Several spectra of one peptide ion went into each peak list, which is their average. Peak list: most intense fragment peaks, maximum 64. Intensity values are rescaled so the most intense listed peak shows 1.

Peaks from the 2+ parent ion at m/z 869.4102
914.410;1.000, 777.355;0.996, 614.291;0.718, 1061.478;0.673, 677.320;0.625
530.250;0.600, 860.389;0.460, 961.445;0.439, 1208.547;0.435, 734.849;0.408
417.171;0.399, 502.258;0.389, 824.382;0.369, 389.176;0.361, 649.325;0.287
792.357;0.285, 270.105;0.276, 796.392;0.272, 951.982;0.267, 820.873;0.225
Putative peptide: PGDFLFFHYSGHGTR
Reliability: 0.99
Other possibilities: none
Modifications: none; Formula: C82H108N22O21; Explained intensity: 97%; Bonds covered: 9 of 14
Peak identities:
614.291 → y6
777.355 → y7
389.176 → y7(2+)
914.410 → y8
1061.478 → y9
1208.547 → y10
734.849 → y12(2+)
792.357 → y13(2+)
820.873 → y14(2+)
270.105 → b3
417.171 → b4
530.250 → b5
677.320 → b6
824.382 → b7
961.445 → b8
502.258 → a5
649.325 → a6
796.392 → a7
860.389 → parent-H2O(2+)

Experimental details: The sample is from Zea mays. The fragmentation method was CID.